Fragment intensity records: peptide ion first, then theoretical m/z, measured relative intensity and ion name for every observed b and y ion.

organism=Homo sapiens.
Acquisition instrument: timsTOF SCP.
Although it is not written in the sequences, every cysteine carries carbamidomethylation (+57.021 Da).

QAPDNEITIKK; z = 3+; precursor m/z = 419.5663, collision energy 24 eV
275.208 0.21 y2
301.715 0.53 y5++
388.292 0.47 y3
412.183 0.37 b4
423.258 0.56 y7++
480.772 0.59 y8++
489.340 1.00 y4
526.226 0.62 b5
529.298 0.55 y9++
564.817 0.62 y10++
602.424 0.33 y5
655.268 0.33 b6
731.466 0.53 y6
845.509 0.35 y7
1057.589 0.44 y9

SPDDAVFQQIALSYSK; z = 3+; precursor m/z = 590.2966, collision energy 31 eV
391.226 0.59 y7++
484.240 0.43 y4
486.183 1.00 b5
585.251 0.62 b6
597.324 0.70 y5
668.361 0.56 y6
781.445 0.51 y7
860.378 0.73 b8
909.504 0.33 y8

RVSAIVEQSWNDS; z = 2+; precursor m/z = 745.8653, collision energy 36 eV
335.120 0.48 y3
343.209 0.11 b3
414.246 0.61 b4
521.199 0.58 y4
527.330 0.67 b5
608.231 0.29 y5
626.398 1.00 b6
736.290 0.40 y6
755.441 0.72 b7
865.332 0.50 y7
883.500 0.83 b8
964.401 0.33 y8
970.532 0.34 b9
1077.485 0.19 y9
1156.611 0.24 b10

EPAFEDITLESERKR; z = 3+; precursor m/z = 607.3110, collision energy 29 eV
509.786 0.36 y8++
566.328 0.40 y9++
623.841 0.46 y10++
688.362 1.00 y11++
761.897 0.42 y12++
797.415 0.51 y13++

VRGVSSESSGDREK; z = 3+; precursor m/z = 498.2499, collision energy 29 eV
293.669 0.85 b6++
302.656 0.65 y5++
313.198 0.40 b3
346.172 0.44 y6++
389.688 0.60 y7++
412.267 0.88 b4
432.257 0.36 y3
499.299 0.71 b5
547.283 0.44 y4
586.331 1.00 b6
604.305 0.53 y5
673.818 0.61 b13++
691.337 0.57 y6
715.373 0.95 b7
778.369 0.25 y7
802.405 0.40 b8
907.412 0.31 y8
1061.486 0.38 b11

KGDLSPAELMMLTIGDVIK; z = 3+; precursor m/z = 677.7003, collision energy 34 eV
474.292 0.79 y4
501.267 0.81 b5
521.766 0.98 b10++
531.314 0.72 y5
587.286 0.65 b11++
669.357 0.55 b7
745.445 1.00 y7
798.399 0.30 b8
858.529 0.59 y8
911.483 0.88 b9
1042.524 0.62 b10
1173.564 0.60 b11

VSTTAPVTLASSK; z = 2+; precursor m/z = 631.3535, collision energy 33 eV
288.155 1.00 b3
392.214 0.62 y4
460.240 0.27 b5
505.298 0.36 y5
606.346 0.37 y6
705.414 0.47 y7
802.467 0.98 y8
873.504 0.66 y9
974.552 0.45 y10
1162.631 0.77 y12

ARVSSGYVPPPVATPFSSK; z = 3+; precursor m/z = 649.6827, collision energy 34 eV
321.177 0.51 y3
467.256 0.70 y9++
507.772 0.60 b10++
515.782 0.78 y10++
558.299 0.13 b6
564.308 0.55 y11++
565.298 0.14 y5
641.351 0.63 b13++
666.346 0.23 y6
695.374 0.43 y13++
721.363 0.84 b7
737.383 1.00 y7
820.431 0.44 b8
933.504 0.53 y9
1030.557 0.28 y10
1127.609 0.32 y11

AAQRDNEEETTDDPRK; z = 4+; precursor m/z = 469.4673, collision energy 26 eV
400.267 0.30 y3
416.712 0.75 y7++
731.368 0.69 y6
832.416 1.00 y7
961.458 0.45 y8

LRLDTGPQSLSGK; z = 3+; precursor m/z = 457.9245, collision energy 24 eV
249.655 0.52 b4++
270.192 0.27 b2
291.166 0.28 y3
328.690 0.45 b6++
358.701 1.00 y7++
377.216 0.63 b7++
404.250 0.32 y4
441.246 0.30 b8++
491.282 0.61 y5
498.303 0.26 b4
599.351 0.31 b5
613.330 0.14 b12++
619.341 0.27 y6
656.373 0.93 b6
716.394 0.16 y7
874.463 0.14 y9
968.516 0.18 b9

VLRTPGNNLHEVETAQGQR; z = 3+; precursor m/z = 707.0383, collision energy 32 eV
426.738 1.00 b8++
470.309 0.35 b4
483.280 0.58 b9++
488.258 0.43 y4
551.809 0.44 b10++
559.295 0.43 y5
577.781 0.38 y10++
616.331 0.94 b11++
634.323 0.53 y11++
660.342 0.11 y6
665.865 0.55 b12++
738.426 0.32 b7
789.385 0.44 y7
852.469 0.30 b8
880.458 0.53 b16++
888.453 0.54 y8
908.969 0.42 b17++
965.553 0.43 b9
1017.496 0.54 y9
1154.555 0.23 y10

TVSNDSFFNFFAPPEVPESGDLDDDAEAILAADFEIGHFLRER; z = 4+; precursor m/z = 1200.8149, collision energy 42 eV
288.155 0.77 b3
604.257 0.41 b6
652.349 0.56 y10++
898.394 0.81 b8
1087.055 1.00 y19++
1377.611 0.18 b12